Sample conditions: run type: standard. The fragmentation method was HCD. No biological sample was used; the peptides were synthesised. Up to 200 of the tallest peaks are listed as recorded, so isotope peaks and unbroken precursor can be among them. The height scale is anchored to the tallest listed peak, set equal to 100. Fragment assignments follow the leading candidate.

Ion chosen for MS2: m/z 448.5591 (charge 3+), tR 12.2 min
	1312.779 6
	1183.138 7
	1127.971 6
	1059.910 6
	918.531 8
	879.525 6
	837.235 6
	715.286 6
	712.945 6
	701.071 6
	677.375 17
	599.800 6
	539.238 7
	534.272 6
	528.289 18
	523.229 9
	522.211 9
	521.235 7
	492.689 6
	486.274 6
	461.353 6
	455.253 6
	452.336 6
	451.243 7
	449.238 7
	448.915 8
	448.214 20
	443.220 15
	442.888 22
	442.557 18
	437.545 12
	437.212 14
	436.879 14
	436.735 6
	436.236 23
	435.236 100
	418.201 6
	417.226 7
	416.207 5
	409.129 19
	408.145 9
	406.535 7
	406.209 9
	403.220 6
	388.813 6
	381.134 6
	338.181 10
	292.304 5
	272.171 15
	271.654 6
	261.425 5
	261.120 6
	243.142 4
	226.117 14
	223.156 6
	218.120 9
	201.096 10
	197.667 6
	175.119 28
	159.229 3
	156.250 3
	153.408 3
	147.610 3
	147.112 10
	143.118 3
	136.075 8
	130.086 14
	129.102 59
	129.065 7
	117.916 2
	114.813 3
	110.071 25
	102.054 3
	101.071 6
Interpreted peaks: 101.071 [a1], 110.071 [imm H], 136.075 [imm Y], 175.119 [y1], 218.120 [y3(2+)], 261.120 [b4-H2O(2+)], 338.181 [y2], 403.220 [y6(2+)], 408.145 [b3-H2O], 409.129 [b3-NH3], 417.226 [y3-H2O], 418.201 [y3-NH3], 435.236 [y3], 436.236 [y3 iso1], 442.557 [prec-H2O(3+)], 442.888 [prec-NH3(3+)], 443.220 [prec-NH3(3+) iso1], 451.243 [y7-NH3(2+)], 521.235 [b4-H2O], 522.211 [b4-NH3], 528.289 [y8(2+)], 539.238 [b4], 599.800 [y9-NH3(2+)], 677.375 [y5], 918.531 [y7]
First choice: QC(+57.02)HLQNKPYR
Chance of being right: 99%
PTMs: carbamidomethylation on C2
Precursor mass error: -0.7 ppm
Intensity explained: 50%
Bond coverage: 7 of 9
Observed mass: 1342.655 Da
Order not fixed by the main ion series: Q1-C2, N6-K7